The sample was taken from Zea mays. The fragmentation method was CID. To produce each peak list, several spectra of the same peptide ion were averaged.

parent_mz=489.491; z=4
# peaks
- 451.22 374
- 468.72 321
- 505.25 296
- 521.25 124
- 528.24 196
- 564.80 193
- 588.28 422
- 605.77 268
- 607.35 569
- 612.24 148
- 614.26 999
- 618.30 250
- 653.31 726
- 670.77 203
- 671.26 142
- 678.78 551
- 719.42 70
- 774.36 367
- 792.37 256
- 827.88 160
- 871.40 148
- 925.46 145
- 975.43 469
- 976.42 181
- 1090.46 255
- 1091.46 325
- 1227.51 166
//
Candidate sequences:
* ITSALIEHDSNWHFER: 99%
PTMs: none
Intensity explained: 52%
Backbone bonds with an ion: 8 of 15
Order not fixed by the main ion series: I1-A4, S10-N11, F14-R16
Ion assignments:
- 451.22: y3
- 588.28: y4
- 774.36: y5
- 975.43: y7
- 1090.46: y8
- 1227.51: y9
- 614.26: y9 2+
- 678.78: y10 2+
- 528.24: y12 3+
- 976.42: y7 isotope
- 1091.46: y8 isotope